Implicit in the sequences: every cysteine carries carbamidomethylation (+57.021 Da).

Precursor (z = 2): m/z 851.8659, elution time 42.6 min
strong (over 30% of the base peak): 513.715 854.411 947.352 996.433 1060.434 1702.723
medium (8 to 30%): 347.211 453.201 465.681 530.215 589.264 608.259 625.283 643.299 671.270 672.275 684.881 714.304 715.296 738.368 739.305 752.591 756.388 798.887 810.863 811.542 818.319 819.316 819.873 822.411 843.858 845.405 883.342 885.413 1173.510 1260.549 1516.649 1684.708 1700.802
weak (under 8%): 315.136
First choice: GEAGQSLLEM[+15.9949]M[+15.9949]AYDR
Confidence: firm, 99%
Modified residues: oxidation on M10 and oxidation on M11; Chemical formula: C69H111N19O27S2; Theoretical neutral mass: 1701.7338 Da; Precursor mass error: -9.7 ppm; Bonds covered: 9 of 14; Protein match: E3 SUMO-protein ligase RanBP2 (RANBP2, A0A3Q1LLS4); Residues: 418-432
Peak annotations: y(3) (453.201); y(5) (671.270); y(6) (818.319); y(7) (947.352); y(8) (1060.434); y(9) (1173.510); y(10) (1260.549); y(13) (1516.649); b(4) (315.136); b(6) (530.215); b(7) (643.299); b(8) (756.388); b(9) (885.413); y(8)-CH4SO (996.433); y(12)-H2O(2+) (714.304); b(7)-H2O (625.283); b(8)-H2O (738.368); p-CH4SO(2+) (819.873); p (1702.723); y(6) 13C (819.316)

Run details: Organism of origin: Bos taurus. The sample: strain: Holstein (donor dams); material: pooled embryos; setting: developed in vivo; time: blastocyst. The protease used was trypsin. Spectra were acquired on timsTOF Pro.